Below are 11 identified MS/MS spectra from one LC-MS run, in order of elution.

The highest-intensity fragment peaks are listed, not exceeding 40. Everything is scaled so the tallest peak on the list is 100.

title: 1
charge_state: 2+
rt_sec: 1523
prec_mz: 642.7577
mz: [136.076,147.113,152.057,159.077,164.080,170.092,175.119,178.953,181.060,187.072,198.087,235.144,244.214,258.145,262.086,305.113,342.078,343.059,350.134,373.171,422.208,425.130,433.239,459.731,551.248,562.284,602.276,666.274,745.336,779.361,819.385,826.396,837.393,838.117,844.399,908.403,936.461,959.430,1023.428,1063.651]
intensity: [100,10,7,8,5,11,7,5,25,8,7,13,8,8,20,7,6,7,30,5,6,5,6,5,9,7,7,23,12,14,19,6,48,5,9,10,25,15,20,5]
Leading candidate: NM[Oxidation]DELDEM[Oxidation]QK - 0.99
Molecular formula: C49H81N13O23S2 | Calculated mass: 1283.5010 Da | Protein: UEV domain-containing protein (EHI_136480, C4M2B7)
Assigned peaks: 147.113 = y1; 422.208 = y3; 551.248 = y4; 666.274 = y5; 779.361 = y6; 908.403 = y7; 1023.428 = y8; 262.086 = b2; 258.145 = y2-NH3; 602.276 = y5-CH4SO; 844.399 = y7-CH4SO; 959.430 = y8-CH4SO; 198.087 = b2-CH4SO

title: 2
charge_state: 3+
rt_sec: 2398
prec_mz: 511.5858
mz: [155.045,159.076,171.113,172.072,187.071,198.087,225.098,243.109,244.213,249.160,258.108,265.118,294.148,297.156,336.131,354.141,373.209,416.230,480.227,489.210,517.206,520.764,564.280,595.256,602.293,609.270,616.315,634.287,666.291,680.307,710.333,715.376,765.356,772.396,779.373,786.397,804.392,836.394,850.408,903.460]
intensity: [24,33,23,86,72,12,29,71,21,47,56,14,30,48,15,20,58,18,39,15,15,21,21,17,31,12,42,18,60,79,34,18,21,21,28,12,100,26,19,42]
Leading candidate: IYESHVGIC[Carbamidomethyl]TPEK - 0.99
Molecular formula: C67H105N17O22S | Calculated mass: 1531.7341 Da
Assigned peaks: 373.209 = y3; 634.287 = y5; 804.392 = y7; 903.460 = y8; 520.764 = y9++; 564.280 = y10++; 710.333 = y12++; 249.160 = a2; 336.131 = int(ESH-H2O); 354.141 = int(ESH); 517.206 = int(YESH)
Probably mixed in: GNAVAEWM[Oxidation]K, charge 2, m/z 511.24; its peaks: 172.072 = b2; 243.109 = b3; 294.148 = y2; 480.227 = y3; 609.270 = y4; 680.307 = y5; 779.373 = y6; 850.408 = y7

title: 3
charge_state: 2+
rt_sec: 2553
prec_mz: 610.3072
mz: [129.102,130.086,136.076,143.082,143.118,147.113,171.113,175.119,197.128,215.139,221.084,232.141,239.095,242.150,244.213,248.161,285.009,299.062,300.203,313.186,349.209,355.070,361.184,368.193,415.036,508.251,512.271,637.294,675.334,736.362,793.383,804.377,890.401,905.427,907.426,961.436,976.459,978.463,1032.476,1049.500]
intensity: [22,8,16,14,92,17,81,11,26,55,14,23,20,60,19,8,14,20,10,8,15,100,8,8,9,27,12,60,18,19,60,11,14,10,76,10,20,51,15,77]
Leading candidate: AVAANGVEFEGR - 0.99
Molecular formula: C52H82N16O18 | Calculated mass: 1218.5993 Da | Protein: Enhancer binding protein-2, putative (EHI_182670, C4LV48)
Assigned peaks: 175.119 = y1; 232.141 = y2; 361.184 = y3; 508.251 = y4; 637.294 = y5; 736.362 = y6; 793.383 = y7; 907.426 = y8; 978.463 = y9; 1049.500 = y10; 171.113 = b2; 242.150 = b3; 313.186 = b4; 890.401 = y8-NH3; 961.436 = y9-NH3; 1032.476 = y10-NH3; 143.118 = a2; 143.082 = int(AA)

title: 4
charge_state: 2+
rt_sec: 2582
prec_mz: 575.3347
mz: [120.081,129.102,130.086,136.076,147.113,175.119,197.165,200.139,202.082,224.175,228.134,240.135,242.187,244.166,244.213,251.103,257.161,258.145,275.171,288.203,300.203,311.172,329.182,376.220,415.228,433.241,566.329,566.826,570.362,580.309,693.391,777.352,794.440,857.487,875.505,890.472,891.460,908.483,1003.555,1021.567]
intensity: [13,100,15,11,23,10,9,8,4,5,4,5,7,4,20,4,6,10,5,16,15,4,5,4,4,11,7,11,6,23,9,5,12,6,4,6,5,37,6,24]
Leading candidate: KLNTIFGTQK - 0.99
Molecular formula: C52H88N14O15 | Calculated mass: 1148.6554 Da
Assigned peaks: 147.113 = y1; 275.171 = y2; 376.220 = y3; 433.241 = y4; 580.309 = y5; 693.391 = y6; 794.440 = y7; 908.483 = y8; 1021.567 = y9; 242.187 = b2; 570.362 = b5; 875.505 = b8; 1003.555 = b9; 129.102 = y1-H2O; 130.086 = y1-NH3; 257.161 = y2-H2O; 258.145 = y2-NH3; 415.228 = y4-H2O; 890.472 = y8-H2O; 891.460 = y8-NH3; 224.175 = b2-H2O; 857.487 = b8-H2O; 566.329 = p-H2O++; 566.826 = p-NH3++; 200.139 = int(LN-CO); 228.134 = int(LN); 311.172 = int(LNT-H2O); 329.182 = int(LNT); 120.081 = immonium F

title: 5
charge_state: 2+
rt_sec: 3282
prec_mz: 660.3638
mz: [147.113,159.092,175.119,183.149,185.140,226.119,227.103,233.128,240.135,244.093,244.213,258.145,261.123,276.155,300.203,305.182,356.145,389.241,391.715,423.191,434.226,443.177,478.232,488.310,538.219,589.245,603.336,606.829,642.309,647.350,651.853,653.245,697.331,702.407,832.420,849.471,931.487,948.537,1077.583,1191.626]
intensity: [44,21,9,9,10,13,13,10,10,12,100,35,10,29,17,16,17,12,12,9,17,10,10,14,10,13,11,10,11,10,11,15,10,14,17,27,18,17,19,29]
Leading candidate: KNEVFVDVIEK - 0.99
Molecular formula: C60H98N14O19 | Calculated mass: 1318.7133 Da | Protein: AP-1 complex subunit mu-2, putative (EHI_124460, A0A8U0WP62)
Assigned peaks: 147.113 = y1; 276.155 = y2; 389.241 = y3; 488.310 = y4; 603.336 = y5; 702.407 = y6; 849.471 = y7; 948.537 = y8; 1077.583 = y9; 1191.626 = y10; 832.420 = b7; 931.487 = b8; 258.145 = y2-H2O; 226.119 = b2-NH3; 651.853 = p-NH3++; 244.093 = int(NE)
Probably mixed in: YPIEHGIVNNWDDM[Oxidation]EK, charge 3, m/z 659.30; its peaks: 261.123 = b2; 423.191 = y3; 538.219 = y4; 653.245 = y5; 697.331 = b6

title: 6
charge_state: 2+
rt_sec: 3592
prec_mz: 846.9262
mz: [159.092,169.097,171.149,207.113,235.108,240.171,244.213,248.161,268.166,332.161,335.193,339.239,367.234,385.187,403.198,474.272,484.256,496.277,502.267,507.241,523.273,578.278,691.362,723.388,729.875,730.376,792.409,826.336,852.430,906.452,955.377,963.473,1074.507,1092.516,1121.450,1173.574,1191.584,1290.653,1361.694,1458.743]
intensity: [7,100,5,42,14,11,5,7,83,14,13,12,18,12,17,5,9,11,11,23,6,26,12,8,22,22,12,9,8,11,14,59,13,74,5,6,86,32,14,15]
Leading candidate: SFPAVVEGNTLAGDSTK - 0.99
Molecular formula: C73H117N19O27 | Calculated mass: 1691.8366 Da | Protein: Uncharacterized protein (EHI_178470, C4LUR3)
Assigned peaks: 248.161 = y2; 335.193 = y3; 507.241 = y5; 578.278 = y6; 691.362 = y7; 792.409 = y8; 906.452 = y9; 963.473 = y10; 1092.516 = y11; 1191.584 = y12; 1290.653 = y13; 1361.694 = y14; 1458.743 = y15; 729.875 = y15++; 235.108 = b2; 332.161 = b3; 403.198 = b4; 502.267 = b5; 730.376 = b7; 1074.507 = y11-H2O; 1173.574 = y12-H2O; 385.187 = b4-H2O; 484.256 = b5-H2O; 207.113 = a2; 474.272 = a5; 169.097 = int(PA); 268.166 = int(PAV); 367.234 = int(PAVV); 496.277 = int(PAVVE)

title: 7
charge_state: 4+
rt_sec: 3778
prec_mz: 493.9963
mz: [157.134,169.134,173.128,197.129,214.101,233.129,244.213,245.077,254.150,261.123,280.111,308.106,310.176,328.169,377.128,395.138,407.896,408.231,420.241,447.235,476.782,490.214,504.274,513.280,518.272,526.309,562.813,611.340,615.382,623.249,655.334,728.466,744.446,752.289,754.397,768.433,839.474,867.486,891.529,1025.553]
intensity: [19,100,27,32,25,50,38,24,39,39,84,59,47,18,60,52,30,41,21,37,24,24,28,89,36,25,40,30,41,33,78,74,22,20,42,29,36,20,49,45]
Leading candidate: C[Carbamidomethyl]FSIDEPVGTLVHAHYK - 0.99
Molecular formula: C89H133N23O26S | Calculated mass: 1971.9513 Da | Protein: GOLD domain-containing protein (EHI_023070, A0A8U0WPA9)
Assigned peaks: 310.176 = y2; 447.235 = y3; 518.272 = y4; 655.334 = y5; 328.169 = y5++; 754.397 = y6; 867.486 = y7; 1025.553 = y9; 513.280 = y9++; 562.813 = y10++; 611.340 = y11++; 407.896 = y11+++; 308.106 = b2; 395.138 = b3; 623.249 = b5; 752.289 = b6; 504.274 = y9-H2O++; 377.128 = b3-H2O; 490.214 = b4-H2O; 280.111 = a2; 169.134 = int(PV-CO); 197.129 = int(PV); 245.077 = int(DE); 254.150 = int(PVG); 408.231 = y11+++ M+1

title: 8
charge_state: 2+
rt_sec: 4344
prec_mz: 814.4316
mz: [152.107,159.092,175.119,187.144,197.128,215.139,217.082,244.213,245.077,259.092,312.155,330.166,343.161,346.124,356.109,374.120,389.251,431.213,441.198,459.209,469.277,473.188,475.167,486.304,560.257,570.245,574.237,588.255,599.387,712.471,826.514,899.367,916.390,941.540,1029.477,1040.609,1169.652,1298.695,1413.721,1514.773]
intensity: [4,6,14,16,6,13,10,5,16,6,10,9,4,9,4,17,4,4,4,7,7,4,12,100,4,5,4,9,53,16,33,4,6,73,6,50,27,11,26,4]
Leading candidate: LTDEEVDNILPTLR - 0.99
Molecular formula: C70H118N18O26 | Calculated mass: 1626.8465 Da | Protein: Calcium-transporting ATPase (EHI_030830, C4M1F1)
Assigned peaks: 175.119 = y1; 389.251 = y3; 486.304 = y4; 599.387 = y5; 712.471 = y6; 826.514 = y7; 941.540 = y8; 1040.609 = y9; 1169.652 = y10; 1298.695 = y11; 1413.721 = y12; 1514.773 = y13; 215.139 = b2; 330.166 = b3; 459.209 = b4; 588.255 = b5; 916.390 = b8; 1029.477 = b9; 469.277 = y4-NH3; 197.128 = b2-H2O; 312.155 = b3-H2O; 441.198 = b4-H2O; 570.245 = b5-H2O; 899.367 = b8-NH3; 187.144 = a2; 431.213 = a4; 560.257 = a5; 217.082 = int(TD); 245.077 = int(DE); 259.092 = int(EE); 343.161 = int(DNI); 346.124 = int(TDE); 356.109 = int(DEE-H2O); 374.120 = int(DEE); 473.188 = int(DEEV); 475.167 = int(TDEE)

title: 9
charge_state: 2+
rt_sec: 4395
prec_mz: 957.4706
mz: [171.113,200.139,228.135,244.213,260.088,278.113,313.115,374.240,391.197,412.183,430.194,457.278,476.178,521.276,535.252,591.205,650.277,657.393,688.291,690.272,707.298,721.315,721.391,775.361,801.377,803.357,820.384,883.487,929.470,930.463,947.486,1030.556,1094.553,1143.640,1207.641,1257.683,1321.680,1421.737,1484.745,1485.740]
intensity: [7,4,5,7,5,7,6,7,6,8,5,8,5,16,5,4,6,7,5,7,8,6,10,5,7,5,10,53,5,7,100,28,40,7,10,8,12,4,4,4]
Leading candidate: VADGSYNLFPESIM[Oxidation]NLK - 0.99
Molecular formula: C85H132N20O28S | Calculated mass: 1912.9241 Da | Protein: Ral GTPase-activating protein subunit alpha/beta N-terminal domain-containing protein (EHI_140360, C4M484)
Assigned peaks: 374.240 = y3; 521.276 = y4; 721.391 = y6; 947.486 = y8; 1094.553 = y9; 1207.641 = y10; 1321.680 = y11; 1484.745 = y12; 171.113 = b2; 430.194 = b5; 707.298 = b7; 820.384 = b8; 457.278 = y4-CH4SO; 657.393 = y6-CH4SO; 883.487 = y8-CH4SO; 929.470 = y8-H2O; 930.463 = y8-NH3; 1030.556 = y9-CH4SO; 1143.640 = y10-CH4SO; 1257.683 = y11-CH4SO; 412.183 = b5-H2O; 690.272 = b7-NH3; 803.357 = b8-NH3; 200.139 = int(NL-CO); 228.135 = int(NL); 260.088 = int(DGS); 278.113 = int(YN); 391.197 = int(YNL); 1485.740 = y12 M+1

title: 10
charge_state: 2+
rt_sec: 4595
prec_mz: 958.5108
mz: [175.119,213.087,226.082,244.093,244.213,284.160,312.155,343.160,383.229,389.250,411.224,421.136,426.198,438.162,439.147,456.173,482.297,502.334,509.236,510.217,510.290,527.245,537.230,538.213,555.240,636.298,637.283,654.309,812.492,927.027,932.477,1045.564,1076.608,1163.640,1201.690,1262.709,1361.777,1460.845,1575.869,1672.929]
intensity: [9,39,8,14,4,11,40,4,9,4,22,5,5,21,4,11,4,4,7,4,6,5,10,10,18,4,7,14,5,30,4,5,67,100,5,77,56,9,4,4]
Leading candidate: ENPDVVVSPYNSILTLR - 0.99
Molecular formula: C85H138N22O28 | Calculated mass: 1915.0051 Da | Protein: Tubulin gamma chain (G-TUB, P54401)
Assigned peaks: 175.119 = y1; 389.250 = y3; 502.334 = y4; 1076.608 = y9; 1163.640 = y10; 1262.709 = y11; 1361.777 = y12; 1460.845 = y13; 1575.869 = y14; 1672.929 = y15; 244.093 = b2; 456.173 = b4; 555.240 = b5; 654.309 = b6; 226.082 = b2-H2O; 438.162 = b4-H2O; 439.147 = b4-NH3; 537.230 = b5-H2O; 538.213 = b5-NH3; 636.298 = b6-H2O; 637.283 = b6-NH3; 527.245 = a5; 213.087 = int(PD); 284.160 = int(VSP); 312.155 = int(PDV); 383.229 = int(VVSP); 411.224 = int(PDVV); 426.198 = int(NPDV); 510.290 = int(PDVVV)

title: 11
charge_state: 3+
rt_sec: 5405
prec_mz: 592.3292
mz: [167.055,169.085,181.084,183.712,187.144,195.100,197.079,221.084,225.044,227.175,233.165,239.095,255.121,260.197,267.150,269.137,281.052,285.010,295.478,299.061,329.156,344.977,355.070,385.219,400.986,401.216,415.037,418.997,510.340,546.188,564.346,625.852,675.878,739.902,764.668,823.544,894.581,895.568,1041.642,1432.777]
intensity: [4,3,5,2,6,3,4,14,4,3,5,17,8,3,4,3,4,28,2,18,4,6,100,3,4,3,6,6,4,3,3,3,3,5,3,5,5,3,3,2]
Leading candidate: ITQEDFFASLIHLIK - 0.90
Molecular formula: C84H131N19O23 | Calculated mass: 1773.9665 Da | Protein: Ras-GEF domain-containing protein (EHI_048620, C4M2X5)
Assigned peaks: 260.197 = y2; 187.144 = y3++; 510.340 = y4; 823.544 = y7; 894.581 = y8; 1041.642 = y9; 1432.777 = y12

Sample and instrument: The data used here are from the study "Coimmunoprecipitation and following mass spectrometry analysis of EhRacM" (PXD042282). The sample is from Entamoeba histolytica HM-1:IMSS. Experimental condition: strain: HM-1:IMSS; material: trophozoites; genotype: HA-EhRacM overexpression; treatment: DSP crosslinking; medium: BIS medium; extract: anti-HA co-immunoprecipitation eluate. For digestion, trypsin was used. The instrument used was Orbitrap Fusion Lumos.